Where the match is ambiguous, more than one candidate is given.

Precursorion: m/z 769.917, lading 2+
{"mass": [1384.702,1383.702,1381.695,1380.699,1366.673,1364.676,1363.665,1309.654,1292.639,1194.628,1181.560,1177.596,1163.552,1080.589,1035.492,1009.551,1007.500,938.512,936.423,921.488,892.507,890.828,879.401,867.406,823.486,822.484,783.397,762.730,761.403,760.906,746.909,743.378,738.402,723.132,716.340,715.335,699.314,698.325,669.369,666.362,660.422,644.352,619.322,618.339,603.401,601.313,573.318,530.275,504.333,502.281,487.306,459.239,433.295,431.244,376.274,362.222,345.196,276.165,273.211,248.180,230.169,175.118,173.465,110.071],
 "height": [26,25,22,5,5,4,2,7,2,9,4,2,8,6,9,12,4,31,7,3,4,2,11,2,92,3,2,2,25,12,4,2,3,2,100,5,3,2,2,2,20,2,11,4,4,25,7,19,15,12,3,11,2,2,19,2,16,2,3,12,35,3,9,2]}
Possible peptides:
  (+229.16)-DNAAN(+0.98)YGVQK(+229.16), 0.99
Mods: a TMT 6/10/11-plex tag on the N-terminus, deamidation on N5 and a TMT 6/10/11-plex tag on K10
Molecular formula: C61[13C]8H109N15[15N]2O22
Explained intensity: 74%
Cleavages seen: 9 of 9
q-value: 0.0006
Protein match: NADH-ubiquinone oxidoreductase 49 kDa subunit-like protein (CTHT_0057080, G0SCG0)
Protein positions: 89-98
Protein's organism: Chaetomium thermophilum
Residues whose order the peaks leave open: none
What each peak is:
- 230.17: tag ion
- 345.20: b1
- 376.27: y1
- 431.24: a2
- 459.24: b2
- 487.31: y2-NH3
- 502.28: a3
- 504.33: y2
- 530.28: b3
- 573.32: a4
- 601.31: b4
- 603.40: y3
- 660.42: y4
- 698.33: b5-H2O
- 699.31: b5-NH3
- 716.34: b5
- 760.91: precursor-H2O^2
- 761.40: precursor-NH3^2
- 823.49: y5
- 879.40: b6
- 921.49: y6-NH3
- 936.42: b7
- 938.51: y6
- 1007.50: a8
- 1009.55: y7
- 1035.49: b8
- 1080.59: y8
- 1163.55: b9
- 1177.60: y9-NH3
- 1194.63: y9

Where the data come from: The sample comes from Thermochaetoides thermophila. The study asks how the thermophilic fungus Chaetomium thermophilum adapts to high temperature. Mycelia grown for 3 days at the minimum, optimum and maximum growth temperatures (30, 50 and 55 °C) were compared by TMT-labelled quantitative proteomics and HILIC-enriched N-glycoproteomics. Experimental condition: strain: CGMCC 3.17990; material: mycelium; medium: CCM medium; time: 3 days growth; temperature: 30, 50 and 55 °C mixed in one TMT set; fraction: 8. Cleavage enzyme: trypsin. Acquired on Q Exactive Plus with HCD.